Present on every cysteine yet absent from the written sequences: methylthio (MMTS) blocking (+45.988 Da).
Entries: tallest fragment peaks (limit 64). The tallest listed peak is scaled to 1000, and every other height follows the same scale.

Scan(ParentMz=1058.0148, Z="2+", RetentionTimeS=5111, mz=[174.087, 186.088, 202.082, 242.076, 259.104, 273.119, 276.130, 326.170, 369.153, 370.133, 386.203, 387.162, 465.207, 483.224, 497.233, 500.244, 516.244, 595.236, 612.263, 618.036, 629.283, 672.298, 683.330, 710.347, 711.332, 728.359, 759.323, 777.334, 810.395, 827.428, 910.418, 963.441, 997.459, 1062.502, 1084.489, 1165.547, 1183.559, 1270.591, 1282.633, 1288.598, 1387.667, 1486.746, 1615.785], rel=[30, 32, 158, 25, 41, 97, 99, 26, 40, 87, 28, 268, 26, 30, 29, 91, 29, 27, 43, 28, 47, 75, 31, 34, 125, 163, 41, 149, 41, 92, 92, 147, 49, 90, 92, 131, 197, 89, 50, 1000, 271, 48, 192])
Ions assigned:
| m/z | ion |
|---|---|
| 516.244 | y(5) |
| 777.334 | y(8) +SSS |
| 963.441 | y(10) +SV |
| 1062.502 | y(11) +V |
| 1288.598 | y(13) +PE |
| 1387.667 | y(14) +V |
| 1486.746 | y(15) +V |
| 1615.785 | y(16) +E |
| 202.082 | b(2) +NS |
| 259.104 | b(3) +G |
| 387.162 | b(4) +Q |
| 500.244 | b(5) +I |
| 629.283 | b(6) +E |
| 728.359 | b(7) +V |
| 827.428 | b(8) +V |
| 672.298 | y(7)-H2O |
| 759.323 | y(8)-H2O |
| 1270.591 | y(13)-H2O |
| 242.076 | b(3)-NH3 |
| 369.153 | b(4)-H2O |
| 370.133 | b(4)-NH3 |
| 483.224 | b(5)-NH3 |
| 612.263 | b(6)-NH3 |
| 710.347 | b(7)-H2O |
| 711.332 | b(7)-NH3 |
| 810.395 | b(8)-NH3 |
| 174.087 | a(2) |
| 186.088 | int GQ |
| 273.119 | int SGQ |
| 326.170 | int VPE |
| 386.203 | int SGQI |
Proposed peptide: NSGQIEVVPEVSVSSSHSSVS (almost certain)
PTMs: none
Theoretical neutral mass: 2114.0128 Da
Precursor error: +1.1 ppm
Backbone bonds with an ion: 11 of 20
Protein match: PHD finger protein 3 (PHF3, Q92576)
Taxon: Homo sapiens
Neutral mass: 2114.015 Da
Cleavage: one end was not made by the enzyme
Order not shown by the fragments: N1-S2, P9-E10, S12-V13, H17-S21

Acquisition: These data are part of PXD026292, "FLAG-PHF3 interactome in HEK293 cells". The sample is from Homo sapiens. The study identifies PHF3 as a reader of the phosphorylated RNA polymerase II C-terminal domain and a regulator of transcription and mRNA stability. This dataset maps the PHF3 interactome: FLAG-tagged PHF3 was transiently expressed in HEK293T cells and immunoprecipitated with anti-FLAG beads, with empty-vector immunoprecipitations as controls, across several independent experiments. Enzyme: trypsin. These are HCD spectra acquired on Q Exactive.